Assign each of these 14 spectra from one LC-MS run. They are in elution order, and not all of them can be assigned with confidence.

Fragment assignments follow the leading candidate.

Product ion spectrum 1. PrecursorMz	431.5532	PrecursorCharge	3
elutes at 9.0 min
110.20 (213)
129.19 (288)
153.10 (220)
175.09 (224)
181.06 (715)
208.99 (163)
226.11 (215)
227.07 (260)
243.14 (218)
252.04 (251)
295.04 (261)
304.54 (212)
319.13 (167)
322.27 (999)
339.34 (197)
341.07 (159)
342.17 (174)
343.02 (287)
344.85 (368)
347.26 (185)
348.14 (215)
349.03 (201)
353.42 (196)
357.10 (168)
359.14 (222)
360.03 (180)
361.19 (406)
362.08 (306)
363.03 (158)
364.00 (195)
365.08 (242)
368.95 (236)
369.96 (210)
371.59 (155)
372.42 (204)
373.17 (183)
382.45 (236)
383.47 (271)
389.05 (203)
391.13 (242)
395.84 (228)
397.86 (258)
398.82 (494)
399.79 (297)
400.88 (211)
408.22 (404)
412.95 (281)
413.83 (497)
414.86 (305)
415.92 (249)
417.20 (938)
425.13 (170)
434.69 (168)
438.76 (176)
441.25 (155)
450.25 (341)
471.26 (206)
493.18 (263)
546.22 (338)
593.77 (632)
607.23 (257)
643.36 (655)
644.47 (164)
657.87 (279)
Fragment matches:
m/z 322.27: y5²⁺
m/z 417.20: y3
m/z 181.06: b1
m/z 643.36: y5
m/z 408.22: b3
m/z 546.22: y4
m/z 295.04: b2
m/z 391.13: b3-NH3
m/z 175.09: y1
m/z 438.76: b7²⁺
m/z 644.47: y5 M+1
Peptide matches:
  [Carbamyl]-HNLQNPENKR, likely

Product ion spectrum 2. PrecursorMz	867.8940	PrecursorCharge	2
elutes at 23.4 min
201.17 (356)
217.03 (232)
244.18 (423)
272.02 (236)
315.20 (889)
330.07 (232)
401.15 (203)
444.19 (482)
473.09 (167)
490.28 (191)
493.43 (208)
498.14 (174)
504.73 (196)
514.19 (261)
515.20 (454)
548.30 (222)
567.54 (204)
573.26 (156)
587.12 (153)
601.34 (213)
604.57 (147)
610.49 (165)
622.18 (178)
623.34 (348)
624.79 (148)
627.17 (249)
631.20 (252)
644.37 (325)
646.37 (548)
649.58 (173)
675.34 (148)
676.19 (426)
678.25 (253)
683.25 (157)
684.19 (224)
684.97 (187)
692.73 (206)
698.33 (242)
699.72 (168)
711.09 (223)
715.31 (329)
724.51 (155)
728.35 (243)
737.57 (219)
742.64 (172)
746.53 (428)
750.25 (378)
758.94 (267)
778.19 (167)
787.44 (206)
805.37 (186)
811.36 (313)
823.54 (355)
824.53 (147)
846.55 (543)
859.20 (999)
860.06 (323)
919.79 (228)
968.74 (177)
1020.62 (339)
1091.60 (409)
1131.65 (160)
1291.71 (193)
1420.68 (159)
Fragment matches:
m/z 859.20: precursor-H2O²⁺
m/z 315.20: b3
m/z 646.37: y12²⁺
m/z 444.19: b4
m/z 515.20: b5
m/z 746.53: y14²⁺
m/z 244.18: b2
m/z 1091.60: y10
m/z 201.17: y2-H2O
m/z 823.54: b15²⁺
m/z 1020.62: y9
m/z 715.31: b7
m/z 644.37: b6
m/z 811.36: y15²⁺
m/z 758.94: b14²⁺
m/z 698.33: b7-NH3
m/z 711.09: y13²⁺
m/z 548.30: y5
m/z 737.57: y14-H2O²⁺
m/z 787.44: y7-H2O
m/z 1291.71: y12
m/z 805.37: y7
m/z 1420.68: y13
Peptide matches:
  [Carbamyl]-AEAEAEATNEKNKSEA, very likely
Explained intensity: 49%
Bonds covered: 11 of 15
Source protein: Large ribosomal subunit protein bL25 (rplY, A9W5L4)
Taxon: Methylorubrum extorquens

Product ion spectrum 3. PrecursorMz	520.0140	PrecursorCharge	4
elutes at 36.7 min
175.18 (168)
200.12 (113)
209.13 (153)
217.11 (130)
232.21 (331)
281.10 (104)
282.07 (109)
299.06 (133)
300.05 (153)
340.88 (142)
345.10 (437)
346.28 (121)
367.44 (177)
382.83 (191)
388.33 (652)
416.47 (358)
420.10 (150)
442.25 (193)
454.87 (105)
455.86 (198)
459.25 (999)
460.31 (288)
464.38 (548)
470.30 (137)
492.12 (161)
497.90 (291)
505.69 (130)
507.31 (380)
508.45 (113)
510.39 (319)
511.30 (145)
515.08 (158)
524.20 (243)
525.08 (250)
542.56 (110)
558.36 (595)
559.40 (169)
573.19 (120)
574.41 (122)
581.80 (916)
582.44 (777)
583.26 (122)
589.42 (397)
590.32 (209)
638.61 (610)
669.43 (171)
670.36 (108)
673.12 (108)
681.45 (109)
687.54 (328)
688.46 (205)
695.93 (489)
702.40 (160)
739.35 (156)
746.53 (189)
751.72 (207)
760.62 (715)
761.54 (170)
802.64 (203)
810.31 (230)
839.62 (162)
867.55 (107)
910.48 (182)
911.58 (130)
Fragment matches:
m/z 459.25: y4
m/z 581.80: b10²⁺
m/z 760.62: b13²⁺
m/z 388.33: b10³⁺
m/z 638.61: b11²⁺
m/z 558.36: y5
m/z 464.38: b12³⁺
m/z 695.93: b12²⁺
m/z 345.10: y3
m/z 589.42: b5
m/z 232.21: y2
m/z 687.54: y6
m/z 460.31: y4 M+1
m/z 810.31: b14²⁺
m/z 455.86: b8²⁺
m/z 442.25: y4-NH3
m/z 910.48: b8
m/z 669.43: y6-H2O
m/z 559.40: y5 M+1
m/z 175.18: y1
m/z 839.62: b7
m/z 702.40: b6
m/z 911.58: b8 M+1
Peptide matches:
  RGFNNIHAHDLN[Deamidated]EVNLGR, very likely
Explained intensity: 55%
Bonds covered: 12 of 17
Source protein: Large ribosomal subunit protein uL15 (rplO, A9W4S1)
Taxon: Methylorubrum extorquens

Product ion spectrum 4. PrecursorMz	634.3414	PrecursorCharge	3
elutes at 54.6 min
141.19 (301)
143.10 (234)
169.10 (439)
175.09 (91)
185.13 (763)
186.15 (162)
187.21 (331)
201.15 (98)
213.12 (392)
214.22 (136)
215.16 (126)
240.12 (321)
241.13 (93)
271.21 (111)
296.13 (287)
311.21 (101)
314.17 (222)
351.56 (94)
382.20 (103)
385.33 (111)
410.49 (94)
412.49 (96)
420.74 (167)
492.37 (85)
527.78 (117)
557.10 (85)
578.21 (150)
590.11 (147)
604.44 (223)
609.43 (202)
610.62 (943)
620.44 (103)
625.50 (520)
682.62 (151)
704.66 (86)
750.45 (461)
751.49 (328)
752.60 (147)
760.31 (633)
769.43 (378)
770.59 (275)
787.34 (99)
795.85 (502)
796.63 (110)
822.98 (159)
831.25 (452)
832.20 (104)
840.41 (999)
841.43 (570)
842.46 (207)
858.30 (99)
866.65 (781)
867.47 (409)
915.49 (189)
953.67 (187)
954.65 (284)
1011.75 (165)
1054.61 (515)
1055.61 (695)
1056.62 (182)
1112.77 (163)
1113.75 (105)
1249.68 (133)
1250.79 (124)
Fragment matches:
m/z 610.62: y17³⁺
m/z 866.65: y16²⁺
m/z 760.31: y13²⁺
m/z 625.50: y10²⁺
m/z 795.85: y14²⁺
m/z 831.25: y15²⁺
m/z 169.10: b2
m/z 240.12: b3
m/z 141.19: a2
m/z 1011.75: y8
m/z 578.21: y16³⁺
m/z 1249.68: y10
m/z 1250.79: y10 M+1
m/z 271.21: y2-NH3
m/z 382.20: b5
m/z 620.44: y5
m/z 311.21: b4
m/z 175.09: y1
m/z 492.37: y4
m/z 557.10: y9²⁺
Peptide matches:
  APAAAGVIHTDFEKGFIR with an M+1 precursor, near certain
Explained intensity: 36%
Bonds covered: 11 of 17

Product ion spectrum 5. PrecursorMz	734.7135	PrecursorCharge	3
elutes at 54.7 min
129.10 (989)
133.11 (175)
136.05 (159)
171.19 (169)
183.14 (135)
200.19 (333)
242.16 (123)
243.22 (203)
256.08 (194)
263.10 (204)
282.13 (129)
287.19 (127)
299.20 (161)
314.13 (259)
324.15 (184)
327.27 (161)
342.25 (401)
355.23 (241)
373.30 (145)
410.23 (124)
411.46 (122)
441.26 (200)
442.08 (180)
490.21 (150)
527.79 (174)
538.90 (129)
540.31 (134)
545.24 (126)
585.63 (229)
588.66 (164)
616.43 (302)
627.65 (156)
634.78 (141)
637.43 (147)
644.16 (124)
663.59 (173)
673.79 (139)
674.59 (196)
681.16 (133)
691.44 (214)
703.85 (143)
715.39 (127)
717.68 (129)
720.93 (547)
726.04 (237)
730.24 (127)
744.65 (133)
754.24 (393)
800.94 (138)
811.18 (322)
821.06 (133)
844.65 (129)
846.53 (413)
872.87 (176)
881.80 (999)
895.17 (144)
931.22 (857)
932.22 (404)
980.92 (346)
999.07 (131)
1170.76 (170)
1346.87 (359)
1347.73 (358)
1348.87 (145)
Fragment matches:
m/z 881.80: y16²⁺
m/z 129.10: y1-H2O
m/z 931.22: y17²⁺
m/z 342.25: b3
m/z 754.24: y13²⁺
m/z 1346.87: y12
m/z 1347.73: y12 M+1
m/z 980.92: y18²⁺
m/z 616.43: y11-H2O²⁺
m/z 314.13: a3
m/z 355.23: y3-H2O
m/z 243.22: b2
m/z 441.26: b4
m/z 324.15: b3-H2O
m/z 373.30: y3
m/z 673.79: y12²⁺
Peptide matches:
  AK[Carbamyl]VVAALC[Carbamidomethyl]PAEGEQKFSPEK, long shot

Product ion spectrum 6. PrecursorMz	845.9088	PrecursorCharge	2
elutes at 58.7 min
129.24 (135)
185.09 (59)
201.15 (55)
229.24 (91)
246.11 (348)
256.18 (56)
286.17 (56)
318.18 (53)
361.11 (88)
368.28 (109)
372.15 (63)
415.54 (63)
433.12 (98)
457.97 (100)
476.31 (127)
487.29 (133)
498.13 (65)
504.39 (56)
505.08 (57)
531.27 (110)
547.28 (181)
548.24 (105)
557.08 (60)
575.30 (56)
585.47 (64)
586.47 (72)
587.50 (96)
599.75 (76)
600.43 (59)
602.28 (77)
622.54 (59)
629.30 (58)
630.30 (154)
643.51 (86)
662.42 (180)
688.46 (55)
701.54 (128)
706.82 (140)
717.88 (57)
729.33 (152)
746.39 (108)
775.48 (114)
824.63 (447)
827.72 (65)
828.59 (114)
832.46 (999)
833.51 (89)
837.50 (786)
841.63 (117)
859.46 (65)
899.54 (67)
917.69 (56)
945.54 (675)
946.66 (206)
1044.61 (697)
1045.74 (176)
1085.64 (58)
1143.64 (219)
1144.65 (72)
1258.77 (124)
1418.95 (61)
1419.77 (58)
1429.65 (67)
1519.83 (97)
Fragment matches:
m/z 832.46: y8
m/z 1044.61: y10
m/z 945.54: y9
m/z 246.11: y2
m/z 1143.64: y11
m/z 946.66: y9 M+1
m/z 547.28: y5
m/z 662.42: y6
m/z 1045.74: y10 M+1
m/z 630.30: b5-NH3
m/z 729.33: b6-NH3
m/z 476.31: y4
m/z 1258.77: y12
m/z 841.63: b7-H2O
m/z 775.48: y7
m/z 531.27: b4-NH3
m/z 746.39: b6
m/z 433.12: b3
m/z 1519.83: y14
m/z 229.24: y2-NH3
m/z 833.51: y8 M+1
m/z 361.11: y3
m/z 1144.65: b10
m/z 899.54: b8-NH3
m/z 859.46: b7
m/z 629.30: b5-H2O
m/z 256.18: b2-NH3
Peptide matches:
  [Carbamyl]-KTC[Carbamidomethyl]DVVIGLDADDAR, likely
  K[Carbamyl]TC[Carbamidomethyl]DVVIGLDADDAR, long shot
The site of the modification is ambiguous.
Source protein: Methanol oxidation protein MxaJ (mxaJ, A0A2N9AKP6)
Taxon: Methylorubrum extorquens

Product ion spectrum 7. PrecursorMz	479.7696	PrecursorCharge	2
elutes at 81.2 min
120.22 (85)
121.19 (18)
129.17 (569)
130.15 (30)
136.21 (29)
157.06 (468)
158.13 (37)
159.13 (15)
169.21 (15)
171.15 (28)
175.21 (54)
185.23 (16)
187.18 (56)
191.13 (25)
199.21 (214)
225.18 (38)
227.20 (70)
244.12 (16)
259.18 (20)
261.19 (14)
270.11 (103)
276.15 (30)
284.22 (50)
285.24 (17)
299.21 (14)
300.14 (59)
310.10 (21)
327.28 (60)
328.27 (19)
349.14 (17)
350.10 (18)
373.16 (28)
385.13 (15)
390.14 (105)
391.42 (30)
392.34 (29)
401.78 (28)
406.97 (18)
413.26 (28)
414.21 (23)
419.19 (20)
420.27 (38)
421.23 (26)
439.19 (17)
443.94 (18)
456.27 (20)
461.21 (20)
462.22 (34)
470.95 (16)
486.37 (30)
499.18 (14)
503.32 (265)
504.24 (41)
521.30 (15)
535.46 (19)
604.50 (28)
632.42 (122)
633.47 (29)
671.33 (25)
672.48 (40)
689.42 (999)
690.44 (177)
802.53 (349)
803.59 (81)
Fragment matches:
m/z 689.42: y6
m/z 129.17: a1
m/z 157.06: b1
m/z 802.53: y7
m/z 503.32: y4
m/z 690.44: y6 M+1
m/z 632.42: y5
m/z 390.14: y3
m/z 270.11: b2
m/z 803.59: y7 M+1
m/z 327.28: b3
m/z 175.21: y1
m/z 504.24: y4 M+1
m/z 672.48: y6-NH3
m/z 486.37: y4-NH3
m/z 276.15: y2
m/z 633.47: y5 M+1
m/z 373.16: y3-NH3
m/z 401.78: y7²⁺
m/z 671.33: y6-H2O
Peptide matches:
  [Carbamyl]-LLGELNTR, very likely
Explained intensity: 72%
Bonds covered: 7 of 7

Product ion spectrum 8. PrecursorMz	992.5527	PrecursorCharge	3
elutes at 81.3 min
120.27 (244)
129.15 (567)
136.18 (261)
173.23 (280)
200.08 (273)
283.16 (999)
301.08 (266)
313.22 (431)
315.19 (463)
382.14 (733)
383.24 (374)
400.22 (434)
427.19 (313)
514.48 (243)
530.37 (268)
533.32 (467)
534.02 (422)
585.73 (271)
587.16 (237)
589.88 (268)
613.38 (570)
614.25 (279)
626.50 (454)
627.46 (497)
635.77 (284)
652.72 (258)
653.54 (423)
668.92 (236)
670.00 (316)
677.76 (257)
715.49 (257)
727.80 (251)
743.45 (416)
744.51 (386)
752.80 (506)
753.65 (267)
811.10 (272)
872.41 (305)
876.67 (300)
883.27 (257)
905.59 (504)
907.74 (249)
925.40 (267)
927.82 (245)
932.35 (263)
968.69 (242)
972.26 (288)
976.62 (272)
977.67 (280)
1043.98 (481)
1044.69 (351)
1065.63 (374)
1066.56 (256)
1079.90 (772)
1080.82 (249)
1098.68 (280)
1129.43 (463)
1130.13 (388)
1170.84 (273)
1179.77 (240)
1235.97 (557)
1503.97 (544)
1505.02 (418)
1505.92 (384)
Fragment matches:
m/z 1503.97: y14
m/z 752.80: y14²⁺
m/z 905.59: b27³⁺
m/z 626.50: y6
m/z 1505.02: y14 M+1
m/z 743.45: b7
m/z 1065.63: y10
m/z 872.41: y26³⁺
m/z 1170.84: b12
m/z 589.88: y11²⁺
m/z 715.49: a7
m/z 1066.56: y10 M+1
m/z 927.82: b9
m/z 120.27: immonium F
m/z 968.69: y9
Peptide matches:
  FRGIIGVPSADGTTVPIDLPDVKPGLPSR with an M+1 precursor, very likely
Explained intensity: 23%
Bonds covered: 10 of 28
Source protein: Ribosome maturation factor RimP (rimP, A9W685)
Taxon: Methylorubrum extorquens

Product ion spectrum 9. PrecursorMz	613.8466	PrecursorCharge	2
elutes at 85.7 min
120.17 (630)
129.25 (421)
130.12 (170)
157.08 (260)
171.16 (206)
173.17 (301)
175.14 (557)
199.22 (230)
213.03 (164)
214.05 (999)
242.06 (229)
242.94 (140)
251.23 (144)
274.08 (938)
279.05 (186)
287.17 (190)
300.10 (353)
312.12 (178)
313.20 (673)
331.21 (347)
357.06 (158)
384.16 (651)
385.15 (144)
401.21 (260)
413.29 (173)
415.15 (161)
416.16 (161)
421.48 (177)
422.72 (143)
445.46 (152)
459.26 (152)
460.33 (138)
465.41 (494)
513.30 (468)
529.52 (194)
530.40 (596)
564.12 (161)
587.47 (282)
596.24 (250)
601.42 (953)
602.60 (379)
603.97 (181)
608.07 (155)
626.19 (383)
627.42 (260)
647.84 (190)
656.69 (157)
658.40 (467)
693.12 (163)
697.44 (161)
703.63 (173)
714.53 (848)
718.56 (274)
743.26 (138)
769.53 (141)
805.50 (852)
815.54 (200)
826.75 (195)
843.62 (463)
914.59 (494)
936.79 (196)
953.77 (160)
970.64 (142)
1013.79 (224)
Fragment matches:
m/z 214.05: b2
m/z 601.42: y6
m/z 274.08: y2
m/z 714.53: y7
m/z 313.20: b3
m/z 384.16: b4
m/z 530.40: y5
m/z 175.14: y1
m/z 914.59: y9
m/z 513.30: b5
m/z 843.62: y8
m/z 626.19: b6
m/z 602.60: y6 M+1
m/z 331.21: y3
m/z 157.08: y1-H2O
m/z 1013.79: y10
m/z 697.44: b7
m/z 459.26: y4
m/z 385.15: b4 M+1
Peptide matches:
  [Carbamyl]-AVVAELAAQGVR, very likely
Explained intensity: 48%
Bonds covered: 10 of 11

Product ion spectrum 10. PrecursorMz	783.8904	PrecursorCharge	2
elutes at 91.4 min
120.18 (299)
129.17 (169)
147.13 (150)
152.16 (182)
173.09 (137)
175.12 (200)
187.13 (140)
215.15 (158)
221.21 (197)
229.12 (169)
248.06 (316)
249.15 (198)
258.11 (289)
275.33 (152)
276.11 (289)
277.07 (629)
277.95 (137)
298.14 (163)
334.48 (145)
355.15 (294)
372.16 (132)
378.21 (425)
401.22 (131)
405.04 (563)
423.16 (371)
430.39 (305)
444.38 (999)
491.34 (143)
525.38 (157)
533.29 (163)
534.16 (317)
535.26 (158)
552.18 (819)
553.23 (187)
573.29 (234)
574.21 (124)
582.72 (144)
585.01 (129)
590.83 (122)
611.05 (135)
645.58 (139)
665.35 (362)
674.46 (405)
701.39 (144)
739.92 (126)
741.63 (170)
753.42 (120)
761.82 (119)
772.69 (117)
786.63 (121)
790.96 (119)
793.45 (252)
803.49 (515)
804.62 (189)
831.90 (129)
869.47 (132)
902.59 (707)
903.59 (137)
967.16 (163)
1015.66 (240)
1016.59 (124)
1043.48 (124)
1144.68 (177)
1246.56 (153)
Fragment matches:
m/z 444.38: y4
m/z 552.18: b4
m/z 902.59: y8
m/z 803.49: y7
m/z 674.46: y6
m/z 423.16: b3
m/z 665.35: b5
m/z 534.16: b4-H2O
m/z 248.06: a2 or y2
m/z 120.18: immonium F
m/z 258.11: b2-H2O
m/z 276.11: b2
m/z 1015.66: y9
m/z 573.29: y5
m/z 175.12: b1
m/z 804.62: y7 M+1
m/z 553.23: b4 M+1
m/z 1144.68: y10
m/z 129.17: y1-H2O
m/z 147.13: y1 or a1
m/z 903.59: y8 M+1
m/z 1016.59: y9 M+1
Peptide matches:
  [Carbamyl]-MTFEIVETEPVTK, very likely
Explained intensity: 49%
Bonds covered: 9 of 12
Source protein: Elongation factor P (efp, B7KT38)
Taxon: Methylorubrum extorquens

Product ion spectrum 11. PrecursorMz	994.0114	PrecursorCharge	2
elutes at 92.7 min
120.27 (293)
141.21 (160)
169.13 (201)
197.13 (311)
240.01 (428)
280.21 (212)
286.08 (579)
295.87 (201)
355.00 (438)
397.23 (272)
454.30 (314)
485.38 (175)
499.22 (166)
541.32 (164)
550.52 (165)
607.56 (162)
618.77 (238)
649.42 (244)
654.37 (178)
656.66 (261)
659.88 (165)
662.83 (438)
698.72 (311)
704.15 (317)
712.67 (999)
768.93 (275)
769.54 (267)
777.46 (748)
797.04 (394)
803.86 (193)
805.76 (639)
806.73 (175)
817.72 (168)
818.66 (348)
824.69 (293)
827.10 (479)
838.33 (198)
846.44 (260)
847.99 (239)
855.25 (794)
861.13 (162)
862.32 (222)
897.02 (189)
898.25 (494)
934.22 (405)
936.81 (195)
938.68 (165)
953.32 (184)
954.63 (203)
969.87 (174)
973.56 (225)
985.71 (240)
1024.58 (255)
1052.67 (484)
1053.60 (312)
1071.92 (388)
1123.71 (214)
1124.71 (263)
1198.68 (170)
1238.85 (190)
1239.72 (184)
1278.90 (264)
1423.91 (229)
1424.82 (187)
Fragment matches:
m/z 712.67: b14²⁺
m/z 855.25: b17²⁺
m/z 1052.67: b10
m/z 240.01: a3
m/z 454.30: b5
m/z 1053.60: b10 M+1
m/z 197.13: b2
m/z 120.27: immonium F
m/z 824.69: b8
m/z 768.93: b15²⁺
m/z 1423.91: b14
m/z 1123.71: b11
m/z 169.13: a2
m/z 1238.85: b12
m/z 1424.82: b14 M+1
m/z 1239.72: b12 M+1
Peptide matches:
  VPAADTIRLDAN[Deamidated]GQIDGLF, likely

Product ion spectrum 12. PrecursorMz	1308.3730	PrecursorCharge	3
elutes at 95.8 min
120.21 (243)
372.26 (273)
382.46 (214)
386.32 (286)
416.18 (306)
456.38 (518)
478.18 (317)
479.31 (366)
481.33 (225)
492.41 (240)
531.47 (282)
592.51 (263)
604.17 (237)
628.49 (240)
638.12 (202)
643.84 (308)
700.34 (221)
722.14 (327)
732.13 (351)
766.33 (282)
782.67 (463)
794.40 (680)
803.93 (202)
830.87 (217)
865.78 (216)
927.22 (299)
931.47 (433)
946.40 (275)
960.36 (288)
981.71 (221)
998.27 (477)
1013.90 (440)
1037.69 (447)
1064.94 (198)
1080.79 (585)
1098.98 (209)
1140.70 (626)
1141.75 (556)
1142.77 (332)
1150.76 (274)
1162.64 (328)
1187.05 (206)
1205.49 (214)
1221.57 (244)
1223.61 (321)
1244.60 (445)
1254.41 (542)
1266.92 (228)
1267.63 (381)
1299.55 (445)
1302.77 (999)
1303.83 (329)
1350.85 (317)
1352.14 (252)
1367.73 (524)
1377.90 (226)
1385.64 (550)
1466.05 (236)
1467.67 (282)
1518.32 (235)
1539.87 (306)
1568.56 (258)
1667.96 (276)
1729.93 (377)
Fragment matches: no ion series assigned
Peptide matches: no peptide assigned

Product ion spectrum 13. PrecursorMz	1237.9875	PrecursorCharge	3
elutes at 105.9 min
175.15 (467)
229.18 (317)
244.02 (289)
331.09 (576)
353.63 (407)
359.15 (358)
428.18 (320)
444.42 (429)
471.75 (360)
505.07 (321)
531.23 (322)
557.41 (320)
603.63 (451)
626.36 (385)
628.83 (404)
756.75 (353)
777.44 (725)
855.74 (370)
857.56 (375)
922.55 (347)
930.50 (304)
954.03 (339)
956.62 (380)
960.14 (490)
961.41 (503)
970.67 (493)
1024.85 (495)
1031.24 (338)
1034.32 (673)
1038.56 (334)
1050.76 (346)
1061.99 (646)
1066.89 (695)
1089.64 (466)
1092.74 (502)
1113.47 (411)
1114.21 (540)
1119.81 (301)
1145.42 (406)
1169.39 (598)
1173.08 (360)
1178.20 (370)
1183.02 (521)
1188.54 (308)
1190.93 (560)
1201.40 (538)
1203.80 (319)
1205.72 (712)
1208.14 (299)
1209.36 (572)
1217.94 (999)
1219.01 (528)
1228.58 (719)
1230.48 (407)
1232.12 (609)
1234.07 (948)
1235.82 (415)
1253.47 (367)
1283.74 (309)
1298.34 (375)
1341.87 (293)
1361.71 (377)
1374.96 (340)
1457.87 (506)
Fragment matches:
m/z 1205.72: y23²⁺
m/z 331.09: y3
m/z 970.67: y9
m/z 175.15: y1
m/z 1089.64: b9
m/z 444.42: y4
m/z 857.56: y8
m/z 557.41: y5
m/z 1188.54: b10
m/z 1208.14: y33-H2O³⁺
m/z 1341.87: y13
Peptide matches:
  ALYREPFLVVLDEPNANLDAEGENALTQAILGVR with an M+1 precursor, very likely
Explained intensity: 16%
Bonds covered: 10 of 33
Source protein: Putative type I secretion system ATPase (KEC54_15400, A0A1P8QTH4)
Taxon: Methylorubrum extorquens

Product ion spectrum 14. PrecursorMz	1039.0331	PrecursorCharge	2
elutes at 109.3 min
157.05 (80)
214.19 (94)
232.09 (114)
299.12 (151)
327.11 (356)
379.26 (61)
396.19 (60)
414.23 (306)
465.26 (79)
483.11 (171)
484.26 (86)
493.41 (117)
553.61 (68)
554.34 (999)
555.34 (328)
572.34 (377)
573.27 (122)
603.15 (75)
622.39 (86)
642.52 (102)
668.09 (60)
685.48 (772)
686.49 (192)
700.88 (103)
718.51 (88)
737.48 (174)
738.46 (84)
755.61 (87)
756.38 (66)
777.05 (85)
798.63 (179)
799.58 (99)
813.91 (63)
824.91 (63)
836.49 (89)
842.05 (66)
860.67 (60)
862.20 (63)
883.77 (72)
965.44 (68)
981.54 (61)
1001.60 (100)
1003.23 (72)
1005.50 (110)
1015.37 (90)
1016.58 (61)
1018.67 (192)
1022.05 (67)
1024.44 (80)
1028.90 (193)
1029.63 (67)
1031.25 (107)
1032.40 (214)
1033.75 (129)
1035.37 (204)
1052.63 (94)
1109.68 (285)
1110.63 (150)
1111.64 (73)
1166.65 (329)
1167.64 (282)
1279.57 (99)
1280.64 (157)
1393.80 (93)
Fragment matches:
m/z 554.34: b6-H2O
m/z 685.48: b7
m/z 572.34: b6
m/z 327.11: b3
m/z 1166.65: y11
m/z 555.34: b6-H2O M+1
m/z 414.23: b4
m/z 1109.68: y10
m/z 1167.64: y11 M+1
m/z 686.49: b7 M+1
m/z 798.63: b8
m/z 737.48: y6
m/z 299.12: a3
m/z 1110.63: y10 M+1
m/z 573.27: b6 M+1
m/z 493.41: y4
m/z 232.09: y2
m/z 1279.57: y12
m/z 799.58: b8 M+1
m/z 1052.63: y9
m/z 214.19: b2
m/z 836.49: y7
m/z 622.39: y5
m/z 738.46: y6 M+1
m/z 883.77: a9
m/z 965.44: y8
m/z 379.26: y3
m/z 396.19: b4-H2O
Peptide matches:
  [Carbamyl]-LGLSSALIIGGSEVDENFGR, very likely
Explained intensity: 63%
Bonds covered: 16 of 19
Source protein: Large ribosomal subunit protein uL4 (rplD, A9W4Q2)
Taxon: Methylorubrum extorquens

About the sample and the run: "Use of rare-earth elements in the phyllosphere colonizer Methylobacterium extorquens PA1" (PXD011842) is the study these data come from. The sample was obtained from Methylorubrum extorquens PA1. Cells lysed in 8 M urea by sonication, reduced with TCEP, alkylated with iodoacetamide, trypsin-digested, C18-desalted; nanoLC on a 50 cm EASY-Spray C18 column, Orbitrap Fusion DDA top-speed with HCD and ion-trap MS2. The sample: strain: PA1; material: bacterial cells. The peptides result from digestion with trypsin. Acquisition: HCD on Orbitrap Fusion. Fragment tolerance: 0.5 m/z.